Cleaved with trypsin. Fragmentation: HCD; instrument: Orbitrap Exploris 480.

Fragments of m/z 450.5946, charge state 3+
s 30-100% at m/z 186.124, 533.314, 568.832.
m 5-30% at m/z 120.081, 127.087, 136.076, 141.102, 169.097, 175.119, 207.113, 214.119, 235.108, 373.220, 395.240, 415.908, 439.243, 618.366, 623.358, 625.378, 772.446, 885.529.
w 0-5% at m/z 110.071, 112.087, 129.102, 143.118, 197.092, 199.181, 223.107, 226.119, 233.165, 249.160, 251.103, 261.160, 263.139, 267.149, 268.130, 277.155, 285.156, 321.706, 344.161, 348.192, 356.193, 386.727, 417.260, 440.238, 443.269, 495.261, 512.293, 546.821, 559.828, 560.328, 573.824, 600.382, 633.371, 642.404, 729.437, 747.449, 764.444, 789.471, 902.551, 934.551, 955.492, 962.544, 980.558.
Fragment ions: 175.12 y1 +R | 373.22 y3 +PT | 642.40 y5 +IR | 321.71 y5++ | 789.47 y6 +F | 395.24 y6++ | 902.55 y7 +I | 533.31 y8++ +Y | 568.83 y9++ +A | 618.37 y10++ +V | 214.12 b2 +NV | 285.16 b3 +A | 356.19 y3-NH3 | 512.29 y4-NH3 | 625.38 y5-NH3 | 772.45 y6-NH3 | 386.73 y6-NH3++ | 885.53 y7-NH3 | 443.27 y7-NH3++ | 559.83 y9-H2O++ | 197.09 b2-NH3 | 267.15 b3-H2O | 268.13 b3-NH3 | 186.12 a2 | 207.11 int(AY-CO) | 233.17 int(IF-CO) | 235.11 int(AY) | 249.16 int(YI-CO) | 261.16 int(IF) | 277.16 int(YI) | 348.19 int(AYI) | 417.26 int(FIR) | 495.26 int(AYIF) | 112.09 Imm-R-NH3 | 120.08 Imm-F | 136.08 Imm-Y | 560.33 y9-H2O++ M+1
Putative peptide: NVAYIFIRPTR (prob. 99%)
PTMs: none; Chemical formula: C63H100N18O15; Calculated mass: 1348.7616 Da; Cleavages seen: 8 of 10; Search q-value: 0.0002; Measured neutral mass: 1348.762 Da; Residues whose order the peaks leave open: I7-R8, P9-T10